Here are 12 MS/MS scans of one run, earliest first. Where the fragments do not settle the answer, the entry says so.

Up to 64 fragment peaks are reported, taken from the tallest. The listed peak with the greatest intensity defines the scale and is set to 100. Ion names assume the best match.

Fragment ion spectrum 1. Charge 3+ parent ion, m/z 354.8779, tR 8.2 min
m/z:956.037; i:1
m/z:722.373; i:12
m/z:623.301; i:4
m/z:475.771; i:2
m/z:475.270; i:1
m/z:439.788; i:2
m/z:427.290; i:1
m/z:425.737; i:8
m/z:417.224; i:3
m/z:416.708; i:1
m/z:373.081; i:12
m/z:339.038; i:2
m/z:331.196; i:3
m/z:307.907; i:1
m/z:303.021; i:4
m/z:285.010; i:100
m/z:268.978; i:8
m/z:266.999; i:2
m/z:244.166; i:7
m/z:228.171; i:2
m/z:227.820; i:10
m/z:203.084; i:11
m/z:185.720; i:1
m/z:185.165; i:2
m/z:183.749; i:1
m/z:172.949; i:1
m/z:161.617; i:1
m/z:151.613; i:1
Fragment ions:
y2 +PK	244.17
y3 +S	331.20
y5 +EY	623.30
y6 +V	722.37
y7^2 +K	425.74
y8^2 +V	475.27
y7-NH3^2	417.22
a2	185.17
Ranking:
  LVKVEYSPK, 0.99
Cleavages seen: 6 of 8 | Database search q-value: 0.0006 | Order taken from the database: E5-Y6, P8-K9

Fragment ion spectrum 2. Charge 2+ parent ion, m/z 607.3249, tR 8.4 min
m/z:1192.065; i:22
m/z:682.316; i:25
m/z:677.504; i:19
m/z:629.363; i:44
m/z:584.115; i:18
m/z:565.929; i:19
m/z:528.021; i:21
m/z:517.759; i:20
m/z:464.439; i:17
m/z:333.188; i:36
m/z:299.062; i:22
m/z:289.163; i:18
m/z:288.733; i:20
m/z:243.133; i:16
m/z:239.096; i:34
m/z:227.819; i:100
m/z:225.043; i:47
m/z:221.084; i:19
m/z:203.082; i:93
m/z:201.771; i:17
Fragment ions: none
Ranking: none found

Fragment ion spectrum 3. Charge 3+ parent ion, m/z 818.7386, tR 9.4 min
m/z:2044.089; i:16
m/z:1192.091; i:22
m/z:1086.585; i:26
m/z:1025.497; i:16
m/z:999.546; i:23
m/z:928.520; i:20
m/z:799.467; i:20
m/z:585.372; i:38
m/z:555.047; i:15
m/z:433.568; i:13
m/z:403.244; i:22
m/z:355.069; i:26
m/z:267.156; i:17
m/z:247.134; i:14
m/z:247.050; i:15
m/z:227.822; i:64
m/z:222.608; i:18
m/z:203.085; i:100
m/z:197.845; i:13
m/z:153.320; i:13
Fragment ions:
y5	585.37
y7 +DV	799.47
y9 +AE	999.55
y10 +S	1086.59
Ranking:
  QAVVHHTSGSNSYSAEDVPSIIR, 0.60

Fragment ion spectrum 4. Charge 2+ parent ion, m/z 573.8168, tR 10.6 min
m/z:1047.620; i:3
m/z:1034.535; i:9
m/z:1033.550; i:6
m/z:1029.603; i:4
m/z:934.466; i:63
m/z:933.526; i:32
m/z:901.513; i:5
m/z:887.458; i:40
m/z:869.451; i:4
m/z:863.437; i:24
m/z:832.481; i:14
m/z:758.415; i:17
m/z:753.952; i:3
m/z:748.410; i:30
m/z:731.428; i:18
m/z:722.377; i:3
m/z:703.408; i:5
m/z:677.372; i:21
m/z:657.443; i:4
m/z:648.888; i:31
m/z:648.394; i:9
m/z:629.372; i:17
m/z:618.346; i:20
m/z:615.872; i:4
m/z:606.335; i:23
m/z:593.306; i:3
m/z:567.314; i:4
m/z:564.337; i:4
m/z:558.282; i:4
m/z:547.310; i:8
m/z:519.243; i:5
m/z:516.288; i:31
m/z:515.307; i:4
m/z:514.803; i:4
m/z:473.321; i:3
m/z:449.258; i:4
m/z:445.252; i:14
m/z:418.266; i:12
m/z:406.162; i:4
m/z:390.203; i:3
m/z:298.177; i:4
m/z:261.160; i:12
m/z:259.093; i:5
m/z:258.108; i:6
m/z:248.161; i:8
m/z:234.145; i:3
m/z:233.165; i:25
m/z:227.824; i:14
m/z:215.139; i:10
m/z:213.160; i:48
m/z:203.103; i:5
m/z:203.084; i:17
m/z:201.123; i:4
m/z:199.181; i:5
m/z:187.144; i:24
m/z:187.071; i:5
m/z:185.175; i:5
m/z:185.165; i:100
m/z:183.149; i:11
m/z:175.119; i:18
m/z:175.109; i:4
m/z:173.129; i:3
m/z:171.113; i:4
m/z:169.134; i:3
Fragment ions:
y1 +R	175.12
y5	606.34
y6 +A	677.37
y7 +A	748.41
Ranking:
  VVAEAAGFNIR, 0.30
  IVYRPEVDR, 0.20
More than one peptide fits the precursor and some of the fragments.

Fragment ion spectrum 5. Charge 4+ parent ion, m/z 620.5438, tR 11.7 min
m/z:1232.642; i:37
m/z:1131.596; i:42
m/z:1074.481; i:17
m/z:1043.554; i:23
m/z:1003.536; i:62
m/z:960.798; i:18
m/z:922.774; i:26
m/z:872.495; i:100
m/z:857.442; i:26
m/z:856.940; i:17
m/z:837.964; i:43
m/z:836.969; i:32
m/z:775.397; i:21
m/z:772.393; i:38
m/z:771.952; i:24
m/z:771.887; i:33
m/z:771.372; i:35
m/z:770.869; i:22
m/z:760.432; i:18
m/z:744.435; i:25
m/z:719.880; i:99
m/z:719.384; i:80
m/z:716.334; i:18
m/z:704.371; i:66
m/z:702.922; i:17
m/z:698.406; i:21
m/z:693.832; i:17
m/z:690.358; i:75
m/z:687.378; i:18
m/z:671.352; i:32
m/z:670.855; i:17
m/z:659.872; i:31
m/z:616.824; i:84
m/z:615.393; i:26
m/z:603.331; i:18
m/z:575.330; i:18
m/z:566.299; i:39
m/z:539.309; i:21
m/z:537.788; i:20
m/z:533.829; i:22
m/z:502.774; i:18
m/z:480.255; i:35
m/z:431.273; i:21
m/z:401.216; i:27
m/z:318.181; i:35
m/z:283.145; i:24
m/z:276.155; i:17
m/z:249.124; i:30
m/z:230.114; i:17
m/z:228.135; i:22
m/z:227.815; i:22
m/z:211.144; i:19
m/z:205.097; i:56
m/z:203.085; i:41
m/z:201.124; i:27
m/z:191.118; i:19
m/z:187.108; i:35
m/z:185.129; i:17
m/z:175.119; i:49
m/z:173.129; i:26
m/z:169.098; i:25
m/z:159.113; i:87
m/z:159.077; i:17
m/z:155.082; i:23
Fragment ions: none
Ranking: unknown
Seems to contain ions of: FGLYFTGAMGAEAIQKR, charge 3, m/z 620.65; its peaks: y1 175.12, b2 205.10, b3 318.18, y3 431.27, y5 615.39, y6 744.44, y8 872.50, y9 1003.54, y11 1131.60, y12 1232.64

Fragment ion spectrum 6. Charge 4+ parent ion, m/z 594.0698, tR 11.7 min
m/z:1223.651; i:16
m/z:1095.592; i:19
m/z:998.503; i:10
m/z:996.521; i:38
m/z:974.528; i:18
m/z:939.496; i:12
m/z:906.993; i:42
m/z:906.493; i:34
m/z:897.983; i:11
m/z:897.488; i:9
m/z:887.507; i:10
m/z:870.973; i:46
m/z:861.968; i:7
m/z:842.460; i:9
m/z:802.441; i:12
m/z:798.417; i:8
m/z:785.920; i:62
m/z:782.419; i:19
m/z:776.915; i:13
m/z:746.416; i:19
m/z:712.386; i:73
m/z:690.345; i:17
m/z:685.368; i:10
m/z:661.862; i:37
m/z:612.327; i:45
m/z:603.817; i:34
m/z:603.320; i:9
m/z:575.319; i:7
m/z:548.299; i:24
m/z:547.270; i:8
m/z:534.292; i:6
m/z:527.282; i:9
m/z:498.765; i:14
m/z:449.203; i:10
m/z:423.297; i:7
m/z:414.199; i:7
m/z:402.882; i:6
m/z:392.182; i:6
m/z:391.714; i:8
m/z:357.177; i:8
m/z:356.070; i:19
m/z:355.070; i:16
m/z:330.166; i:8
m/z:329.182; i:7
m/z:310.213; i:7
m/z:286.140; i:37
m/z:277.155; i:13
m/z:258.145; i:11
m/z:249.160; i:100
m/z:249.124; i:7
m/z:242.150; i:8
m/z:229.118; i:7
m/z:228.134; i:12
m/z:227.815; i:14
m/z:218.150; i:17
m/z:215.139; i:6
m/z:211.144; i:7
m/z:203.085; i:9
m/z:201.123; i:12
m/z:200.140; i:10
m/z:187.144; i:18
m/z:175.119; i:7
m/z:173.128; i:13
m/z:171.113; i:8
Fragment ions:
y2 +AK	218.15
y7	802.44
y8 +H	939.50
y9 +G	996.52
y9^2	498.77
y10 +V	1095.59
y10^2	548.30
y11 +Q	1223.65
y11^2	612.33
y12^2 +V	661.86
y13^2 +T	712.39
y14^2 +F	785.92
y15^2 +L	842.46
y16^2 +G	870.97
y17^2 +A	906.49
b2 +YI	277.16
b3 +D	392.18
b4 +G	449.20
b7 +LAG	690.35
y2-H2O	200.14
y2-NH3	201.12
y11-H2O^2	603.32
y11-NH3^2	603.82
y14-H2O^2	776.92
y16-H2O^2	861.97
y17-H2O^2	897.49
y17-NH3^2	897.98
a2	249.16
int. GL	171.11
int. VQ	228.13
int. ID	229.12
int. GLA	242.15
int. FT	249.12
int. IDG	286.14
int. TVQ	329.18
int. DGLA	357.18
y17^2 M+1	906.99
Ranking:
  YIDGLAGLFTVQVGHGREEIAK, 0.70
  YLDGLAGLFTVQVGHGREEIAK, 0.30
Leucine and isoleucine cannot be told apart here.

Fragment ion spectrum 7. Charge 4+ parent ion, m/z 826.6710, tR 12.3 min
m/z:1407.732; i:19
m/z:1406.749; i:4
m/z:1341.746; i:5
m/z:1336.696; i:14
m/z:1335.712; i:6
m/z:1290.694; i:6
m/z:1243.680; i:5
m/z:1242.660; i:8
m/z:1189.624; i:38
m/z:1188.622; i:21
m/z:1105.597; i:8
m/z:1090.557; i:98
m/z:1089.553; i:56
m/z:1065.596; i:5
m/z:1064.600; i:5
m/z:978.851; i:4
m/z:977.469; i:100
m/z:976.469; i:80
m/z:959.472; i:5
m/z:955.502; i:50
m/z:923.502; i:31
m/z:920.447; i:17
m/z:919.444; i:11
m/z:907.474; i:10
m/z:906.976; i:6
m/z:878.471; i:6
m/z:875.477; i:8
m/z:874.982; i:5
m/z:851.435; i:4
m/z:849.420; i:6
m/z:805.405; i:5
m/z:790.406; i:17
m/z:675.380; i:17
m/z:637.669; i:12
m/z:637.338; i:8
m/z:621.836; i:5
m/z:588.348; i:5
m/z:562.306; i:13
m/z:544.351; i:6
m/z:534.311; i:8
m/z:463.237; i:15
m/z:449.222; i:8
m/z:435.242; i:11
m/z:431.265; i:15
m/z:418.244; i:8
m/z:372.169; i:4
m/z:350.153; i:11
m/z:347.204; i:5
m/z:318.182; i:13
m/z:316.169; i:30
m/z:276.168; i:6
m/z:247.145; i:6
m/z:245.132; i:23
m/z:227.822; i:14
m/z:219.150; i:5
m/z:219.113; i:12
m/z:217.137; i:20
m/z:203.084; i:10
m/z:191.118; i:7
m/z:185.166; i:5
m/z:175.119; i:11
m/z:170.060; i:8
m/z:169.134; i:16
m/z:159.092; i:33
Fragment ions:
y1 +R	175.12
y7	878.47
y9 +QV	1105.60
y10 +H	1242.66
y10^2	621.84
y11 +V	1341.75
y16^2	906.98
y17^2 +P	955.50
y17^3	637.34
b3 +WGQ	372.17
y16-CH4SO^2	874.98
y17-CH4SO^2	923.50
y25-NH3^2	1407.73
imm(W)	159.09
y17^3 M+1	637.67
y16-CH4SO^2 M+1	875.48
y16^2 M+1	907.47
Ranking:
  WGQTAFDDFKVVPPGM[Oxidation]GIVHQVNIEYLAR, 0.85
Cleavages seen: 8 of 28 | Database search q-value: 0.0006 | Order taken from the database: W1-Q3, T4-V12, P14-I18, Q21-V22, N23-A28

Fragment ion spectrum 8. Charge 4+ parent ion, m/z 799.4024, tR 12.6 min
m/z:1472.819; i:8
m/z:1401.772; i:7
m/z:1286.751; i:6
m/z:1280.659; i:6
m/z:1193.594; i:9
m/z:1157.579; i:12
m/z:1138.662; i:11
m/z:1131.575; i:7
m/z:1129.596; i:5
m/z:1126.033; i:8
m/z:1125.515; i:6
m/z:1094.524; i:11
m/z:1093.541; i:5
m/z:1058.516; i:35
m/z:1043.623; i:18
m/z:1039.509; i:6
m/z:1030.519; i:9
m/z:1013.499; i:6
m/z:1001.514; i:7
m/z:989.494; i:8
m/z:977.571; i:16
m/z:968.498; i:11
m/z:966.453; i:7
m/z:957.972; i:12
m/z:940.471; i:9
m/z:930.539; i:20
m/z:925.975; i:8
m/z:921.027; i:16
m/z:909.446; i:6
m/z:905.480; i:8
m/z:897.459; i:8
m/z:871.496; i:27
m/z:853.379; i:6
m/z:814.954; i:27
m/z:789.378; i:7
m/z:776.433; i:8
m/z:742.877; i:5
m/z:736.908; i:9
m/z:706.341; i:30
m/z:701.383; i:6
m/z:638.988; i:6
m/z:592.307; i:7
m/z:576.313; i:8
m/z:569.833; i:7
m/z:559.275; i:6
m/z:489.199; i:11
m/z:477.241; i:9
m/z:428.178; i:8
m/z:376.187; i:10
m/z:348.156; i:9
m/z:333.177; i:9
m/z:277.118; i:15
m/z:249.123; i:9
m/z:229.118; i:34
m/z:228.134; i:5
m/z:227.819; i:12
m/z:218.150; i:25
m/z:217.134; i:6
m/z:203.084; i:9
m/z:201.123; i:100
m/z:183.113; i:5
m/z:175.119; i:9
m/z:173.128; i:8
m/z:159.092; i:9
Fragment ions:
y2 +AK	218.15
y3 +D	333.18
y6 +PFE	706.34
y7 +M[Oxidation]	853.38
y8 +I	966.45
y9 +Q	1094.52
y10 +V	1193.59
y15^2	909.45
y16^2 +P	957.97
y16^3	638.99
y17^2 +Y	1039.51
y19^2 +GD	1125.52
y23^3	897.46
y24^3 +E	940.47
y25^3 +F	989.49
b2 +DL	229.12
b3 +F	376.19
b11	1280.66
b17^2	1001.51
y7-CH4SO	789.38
y10-CH4SO	1129.60
y16-CH4SO^2	925.98
y17-H2O^2	1030.52
a2	201.12
int. VQ	228.13
int. FE-CO	249.12
int. FE	277.12
int. FEA	348.16
int. PFED	489.20
imm(W)	159.09
Ranking:
  DLFEAIKKGDYPSWTLHVQIM[Oxidation]PFEDAK, 0.99
Cleavages seen: 14 of 26 | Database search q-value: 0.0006 | Order taken from the database: D1-L2, A5-K8, G9-D10, S13-H17, P22-E24, A26-K27

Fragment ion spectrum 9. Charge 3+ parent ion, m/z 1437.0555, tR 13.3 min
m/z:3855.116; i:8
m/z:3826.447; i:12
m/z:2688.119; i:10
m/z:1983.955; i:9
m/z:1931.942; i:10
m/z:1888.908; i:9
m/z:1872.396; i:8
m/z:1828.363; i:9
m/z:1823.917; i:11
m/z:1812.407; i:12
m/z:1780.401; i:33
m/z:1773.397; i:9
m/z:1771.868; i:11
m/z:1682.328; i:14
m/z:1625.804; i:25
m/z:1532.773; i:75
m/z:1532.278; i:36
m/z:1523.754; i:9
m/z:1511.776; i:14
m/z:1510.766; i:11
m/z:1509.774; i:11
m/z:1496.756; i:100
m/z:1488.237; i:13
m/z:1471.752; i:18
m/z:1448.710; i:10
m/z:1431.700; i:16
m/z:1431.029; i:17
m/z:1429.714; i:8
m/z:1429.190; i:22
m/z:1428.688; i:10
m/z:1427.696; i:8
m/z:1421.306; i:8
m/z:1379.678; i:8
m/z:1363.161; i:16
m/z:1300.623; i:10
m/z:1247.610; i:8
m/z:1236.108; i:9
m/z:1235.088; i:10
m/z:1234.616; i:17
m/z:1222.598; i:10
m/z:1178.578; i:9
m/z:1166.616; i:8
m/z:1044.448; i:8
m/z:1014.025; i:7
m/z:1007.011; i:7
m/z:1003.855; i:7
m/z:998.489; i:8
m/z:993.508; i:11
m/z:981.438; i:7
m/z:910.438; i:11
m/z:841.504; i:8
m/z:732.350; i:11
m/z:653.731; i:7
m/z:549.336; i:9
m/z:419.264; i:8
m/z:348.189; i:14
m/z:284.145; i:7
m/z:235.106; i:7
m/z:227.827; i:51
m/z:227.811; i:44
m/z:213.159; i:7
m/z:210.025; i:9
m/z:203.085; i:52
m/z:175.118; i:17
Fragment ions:
y1 +R	175.12
y13	1511.78
y22^2	1234.62
y25^2 +GTV	1363.16
y28^2 +PGL	1496.76
y29^2 +A	1532.28
y31^2 +NW	1682.33
y33^2 +PV	1780.40
y34^2 +S	1823.92
y36^2 +SE	1931.94
b3 +LAY	348.19
y28-NH3^2	1488.24
y29-NH3^2	1523.75
y33-NH3^2	1771.87
b7-H2O	732.35
b12-NH3	1300.62
parent-H2O^3	1431.03
y29^2 M+1	1532.77
Ranking:
  LAYVSESPVNWAPGLGTVLANEEVTAEGLSERGNYPVYTR, 0.90
Cleavages seen: 11 of 39 | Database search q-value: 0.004 | Order taken from the database: L1-Y3, S5-E6, P8-V9, N10-W11, P13-L15, G16-V18, L19-E27, G28-T39

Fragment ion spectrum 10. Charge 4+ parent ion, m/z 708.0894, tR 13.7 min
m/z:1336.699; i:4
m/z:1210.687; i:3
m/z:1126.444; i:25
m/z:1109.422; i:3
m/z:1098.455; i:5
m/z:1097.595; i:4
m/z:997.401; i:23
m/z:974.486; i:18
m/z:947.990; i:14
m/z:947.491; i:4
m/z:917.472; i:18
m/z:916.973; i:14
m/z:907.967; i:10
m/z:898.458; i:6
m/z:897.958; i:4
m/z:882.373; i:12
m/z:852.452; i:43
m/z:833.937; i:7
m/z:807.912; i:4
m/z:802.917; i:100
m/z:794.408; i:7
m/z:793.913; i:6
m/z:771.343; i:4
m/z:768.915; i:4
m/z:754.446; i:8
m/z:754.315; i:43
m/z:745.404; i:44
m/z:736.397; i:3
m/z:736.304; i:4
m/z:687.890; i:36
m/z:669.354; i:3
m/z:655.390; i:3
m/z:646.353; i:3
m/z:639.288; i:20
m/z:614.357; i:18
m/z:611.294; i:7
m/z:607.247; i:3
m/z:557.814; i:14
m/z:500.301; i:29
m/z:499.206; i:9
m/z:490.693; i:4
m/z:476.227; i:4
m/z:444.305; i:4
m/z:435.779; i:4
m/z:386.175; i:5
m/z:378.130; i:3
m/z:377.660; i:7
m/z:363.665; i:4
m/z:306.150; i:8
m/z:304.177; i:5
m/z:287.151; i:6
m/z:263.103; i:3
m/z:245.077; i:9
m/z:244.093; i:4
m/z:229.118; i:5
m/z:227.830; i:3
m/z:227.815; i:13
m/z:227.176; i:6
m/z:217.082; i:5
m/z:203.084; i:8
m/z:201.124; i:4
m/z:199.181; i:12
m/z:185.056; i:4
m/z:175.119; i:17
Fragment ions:
y1 +R	175.12
y3 +LR	444.31
y7^2	435.78
y8^2 +E	500.30
y9^2 +D	557.81
y10^2 +L	614.36
y11^2 +F	687.89
y12^2 +D	745.40
y13^2 +D	802.92
y14^2 +V	852.45
y15^2 +E	916.97
y16^2 +D	974.49
b2 +FR	304.18
b4 +DG	476.23
b5 +Y	639.29
b6 +D	754.32
b6^2	377.66
b7 +Q	882.37
b8 +D	997.40
b8^2	499.21
b9 +E	1126.44
y5-NH3	655.39
y9-NH3	1097.60
y10-NH3	1210.69
y12-H2O^2	736.40
y13-H2O^2	793.91
y13-NH3^2	794.41
y15-H2O^2	907.97
b2-NH3	287.15
b6-H2O	736.30
b8-NH3^2	490.69
b9-NH3	1109.42
a5	611.29
a9	1098.46
int. EV-CO	201.12
int. DE-CO	217.08
int. EV	229.12
int. DQ	244.09
int. DE	245.08
int. DF	263.10
int. DDF	378.13
y15^2 M+1	917.47
Ranking:
  FRDGYDQDEVDDFLDEVVVELRR, 0.99
Cleavages seen: 16 of 22 | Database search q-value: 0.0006 | Order taken from the database: F1-R2, D3-G4, V17-E20, L21-R22

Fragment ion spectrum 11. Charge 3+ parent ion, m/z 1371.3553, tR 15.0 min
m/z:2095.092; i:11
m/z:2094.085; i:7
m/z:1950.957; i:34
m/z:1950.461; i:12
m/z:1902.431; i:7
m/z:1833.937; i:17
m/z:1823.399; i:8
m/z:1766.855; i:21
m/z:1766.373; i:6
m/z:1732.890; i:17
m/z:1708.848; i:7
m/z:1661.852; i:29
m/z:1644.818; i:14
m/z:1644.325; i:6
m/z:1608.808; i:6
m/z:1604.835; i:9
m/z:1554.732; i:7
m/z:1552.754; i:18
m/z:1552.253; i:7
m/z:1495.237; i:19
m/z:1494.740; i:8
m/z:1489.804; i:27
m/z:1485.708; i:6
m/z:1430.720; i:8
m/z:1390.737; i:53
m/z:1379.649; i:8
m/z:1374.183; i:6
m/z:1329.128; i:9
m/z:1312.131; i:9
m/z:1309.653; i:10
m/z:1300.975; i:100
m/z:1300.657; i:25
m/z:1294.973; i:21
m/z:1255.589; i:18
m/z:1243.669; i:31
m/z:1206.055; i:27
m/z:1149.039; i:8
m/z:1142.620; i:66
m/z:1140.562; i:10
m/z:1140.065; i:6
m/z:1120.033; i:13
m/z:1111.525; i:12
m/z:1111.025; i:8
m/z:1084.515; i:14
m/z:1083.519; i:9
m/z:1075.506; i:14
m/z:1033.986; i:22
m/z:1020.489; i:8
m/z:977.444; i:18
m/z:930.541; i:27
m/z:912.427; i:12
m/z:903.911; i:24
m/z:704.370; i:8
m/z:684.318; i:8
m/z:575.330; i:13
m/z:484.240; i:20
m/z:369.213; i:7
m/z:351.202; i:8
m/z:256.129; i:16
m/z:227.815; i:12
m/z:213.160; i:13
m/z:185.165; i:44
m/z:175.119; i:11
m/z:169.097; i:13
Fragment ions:
y1 +R	175.12
y4 +TWI	575.33
y5 +E	704.37
y7 +LI	930.54
y9 +PD	1142.62
y10 +T	1243.67
y11 +F	1390.74
y12 +V	1489.80
y13 +D	1604.84
y14 +G	1661.85
y15 +A	1732.89
y16 +T	1833.94
y18 +FL	2094.09
y25^2	1494.74
y26^2 +D	1552.25
y27^2 +L	1608.81
y28^2 +A	1644.33
y29^2 +E	1708.85
y34^2	1950.46
b2 +LV	213.16
b19^2	1083.52
b20^2 +L	1140.07
b24^2	1312.13
y14-NH3	1644.82
a2	185.17
int. PA	169.10
int. PAS	256.13
int. PASL	369.21
int. PASLD	484.24
b20^2 M+1	1140.56
y25^2 M+1	1495.24
y26^2 M+1	1552.75
y34^2 M+1	1950.96
y18 M+1	2095.09
Ranking:
  LVPASLDEALDELERDHDFLTAGDVFTPDLIETWIR, 0.99
Cleavages seen: 20 of 35 | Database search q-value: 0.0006 | Order taken from the database: L1-V2, P3-D7, E12-D18, P28-D29, T33-I35

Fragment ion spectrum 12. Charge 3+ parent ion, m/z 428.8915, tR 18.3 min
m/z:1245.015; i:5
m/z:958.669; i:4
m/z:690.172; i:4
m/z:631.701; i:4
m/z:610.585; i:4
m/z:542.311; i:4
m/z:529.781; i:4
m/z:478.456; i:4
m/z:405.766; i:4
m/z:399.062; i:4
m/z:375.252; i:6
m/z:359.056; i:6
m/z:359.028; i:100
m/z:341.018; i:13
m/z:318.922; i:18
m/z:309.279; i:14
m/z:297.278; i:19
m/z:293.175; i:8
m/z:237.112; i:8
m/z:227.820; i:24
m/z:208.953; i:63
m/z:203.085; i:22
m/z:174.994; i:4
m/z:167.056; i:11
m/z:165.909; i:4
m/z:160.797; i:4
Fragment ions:
y5	542.31
b2 +MA	203.09
Ranking:
  MAESAPRRGGPR, 0.60

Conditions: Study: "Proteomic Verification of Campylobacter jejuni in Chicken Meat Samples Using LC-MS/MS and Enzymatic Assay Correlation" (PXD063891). Bacterial colonies isolated from retail chicken meat, screened with a chromogenic hippuricase assay for Campylobacter jejuni, were analysed by shotgun proteomics to verify species identity. Isolates with both positive and negative enzymatic results were included. Sample conditions: material: bacterial colonies isolated from retail chicken meat; medium: selective agar, microaerobic, 37 °C; extract: whole-cell lysate, in-gel trypsin digest. The proteins had been digested by trypsin. Which instrument? Orbitrap Exploris 240.